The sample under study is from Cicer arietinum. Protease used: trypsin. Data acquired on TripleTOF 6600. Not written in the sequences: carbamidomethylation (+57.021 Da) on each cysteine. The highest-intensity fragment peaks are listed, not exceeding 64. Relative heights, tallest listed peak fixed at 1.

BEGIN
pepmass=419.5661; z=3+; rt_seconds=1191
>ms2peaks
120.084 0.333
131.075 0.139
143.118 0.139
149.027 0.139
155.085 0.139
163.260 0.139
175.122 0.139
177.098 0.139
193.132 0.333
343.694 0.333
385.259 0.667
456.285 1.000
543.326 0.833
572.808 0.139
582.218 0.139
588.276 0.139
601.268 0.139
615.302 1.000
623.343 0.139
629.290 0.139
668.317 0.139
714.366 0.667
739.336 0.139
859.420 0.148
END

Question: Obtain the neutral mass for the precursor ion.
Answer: 1255.676 Da; that is (m/z − 1.00728) times 3.

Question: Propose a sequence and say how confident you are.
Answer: IKEEDVSAPLR
How sure: 99%
Competing matches: none

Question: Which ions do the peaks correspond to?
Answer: 175.122 -> y1, 193.132 -> y3^2, 385.259 -> y3, 456.285 -> y4, 543.326 -> y5, 615.302 -> b5, 714.366 -> b6